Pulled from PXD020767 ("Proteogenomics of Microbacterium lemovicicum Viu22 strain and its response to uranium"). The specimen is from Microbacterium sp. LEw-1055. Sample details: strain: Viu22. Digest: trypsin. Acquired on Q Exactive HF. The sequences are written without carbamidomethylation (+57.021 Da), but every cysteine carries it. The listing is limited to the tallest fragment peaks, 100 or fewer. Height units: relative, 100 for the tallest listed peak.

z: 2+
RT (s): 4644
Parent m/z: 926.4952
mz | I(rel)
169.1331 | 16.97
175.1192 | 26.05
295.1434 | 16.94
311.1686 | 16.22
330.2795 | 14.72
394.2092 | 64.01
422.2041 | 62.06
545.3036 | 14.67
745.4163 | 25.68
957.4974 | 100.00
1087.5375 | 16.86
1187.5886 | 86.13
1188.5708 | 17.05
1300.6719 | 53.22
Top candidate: QGGPVLLTEPDSLPSSVR (confidence 90%)
Modified residues: none
Calculated mass: 1850.9738 Da
Explained intensity: 72%
Cleavages seen: 6 of 17
Neutral mass: 1850.976 Da
Identified fragments: 175.12 is y1 | 545.30 is y5 | 745.42 is y7 | 957.50 is y9 | 1187.59 is y11 | 1300.67 is y12 | 422.20 is b5-NH3 | 311.17 is int(GGPV)